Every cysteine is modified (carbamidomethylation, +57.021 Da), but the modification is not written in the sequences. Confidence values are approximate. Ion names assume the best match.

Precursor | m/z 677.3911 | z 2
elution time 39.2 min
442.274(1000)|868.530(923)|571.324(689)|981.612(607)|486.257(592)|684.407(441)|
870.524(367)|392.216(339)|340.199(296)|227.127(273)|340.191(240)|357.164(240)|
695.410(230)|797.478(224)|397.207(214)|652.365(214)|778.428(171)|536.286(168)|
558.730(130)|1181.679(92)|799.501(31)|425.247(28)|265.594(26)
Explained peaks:
m/z 442.274: y4
m/z 571.324: y5
m/z 684.407: y6
m/z 797.478: y7
m/z 868.530: y8
m/z 981.612: y9
m/z 1181.679: y11
m/z 486.257: b5
m/z 425.247: y4-NH3
m/z 652.365: b7-H2O
m/z 397.207: int. EPVA
Top candidate: ATAELALIEPVAR
Certainty: firm
Monoisotopic mass: 1352.7664 Da
Error: +0.9 ppm
Intensity explained: 67%
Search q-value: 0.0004
Protein's organism: Chlamydomonas reinhardtii
Stretches of unproven order: A1-T2, A3-E4, P10-R13

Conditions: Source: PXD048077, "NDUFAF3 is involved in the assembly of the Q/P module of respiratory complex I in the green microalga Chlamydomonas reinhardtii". Sample from Chlamydomonas reinhardtii. The sample: material: purified mitochondria; extract: immunoprecipitation eluate. Proteins were digested with trypsin. Run on Q Exactive.